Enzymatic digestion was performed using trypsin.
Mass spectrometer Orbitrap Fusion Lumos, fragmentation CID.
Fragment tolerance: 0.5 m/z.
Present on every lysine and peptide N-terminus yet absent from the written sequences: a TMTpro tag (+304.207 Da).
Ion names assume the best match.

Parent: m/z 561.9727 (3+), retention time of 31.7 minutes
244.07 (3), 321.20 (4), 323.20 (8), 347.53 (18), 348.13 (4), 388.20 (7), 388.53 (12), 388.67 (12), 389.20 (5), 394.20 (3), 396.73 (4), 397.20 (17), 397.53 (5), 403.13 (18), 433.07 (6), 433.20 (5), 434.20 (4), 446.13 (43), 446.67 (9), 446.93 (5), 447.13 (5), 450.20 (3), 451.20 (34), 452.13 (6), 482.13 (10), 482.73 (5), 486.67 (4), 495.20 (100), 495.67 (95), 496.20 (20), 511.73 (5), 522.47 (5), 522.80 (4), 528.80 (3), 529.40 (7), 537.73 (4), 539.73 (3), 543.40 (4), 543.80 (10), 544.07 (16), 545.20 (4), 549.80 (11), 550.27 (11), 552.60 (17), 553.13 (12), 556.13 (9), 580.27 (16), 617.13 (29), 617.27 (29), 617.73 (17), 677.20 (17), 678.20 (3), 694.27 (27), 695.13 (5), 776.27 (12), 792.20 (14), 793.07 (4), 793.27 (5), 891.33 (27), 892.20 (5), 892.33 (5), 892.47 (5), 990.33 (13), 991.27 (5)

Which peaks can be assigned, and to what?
{"y1 +K": 451.20, "y2 +E": 580.27, "y3 +N": 694.27, "y3++": 347.53, "y5++ +VV": 446.67, "b4": 677.20, "b5 +D": 792.20, "b5++": 396.73, "b6 +V": 891.33, "b6++": 446.13, "b7 +V": 990.33, "b7++": 495.67, "b8++ +N": 552.60, "b9++ +E": 617.13, "y1-H2O": 433.20, "y4-NH3": 776.27, "b7-H2O++": 486.67, "b8-H2O++": 543.80, "parent-H2O+++": 556.13, "y1 isotope": 452.13, "b4 isotope": 678.20, "y3 isotope": 695.13, "b5 isotope": 793.07, "b6 isotope": 892.20, "b7 isotope": 991.27}

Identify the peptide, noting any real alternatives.
1. EADGDVVNEK	99%

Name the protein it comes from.
Arginine/serine-rich protein PNISR (PNISR, Q8TF01), residues 473 to 482.

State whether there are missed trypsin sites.
No missed sites.

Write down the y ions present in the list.
y1, y2, y3 and y5.

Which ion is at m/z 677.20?
m/z 677.20 is due to b4, that is, the first 4 residues (EADG), charge 1+.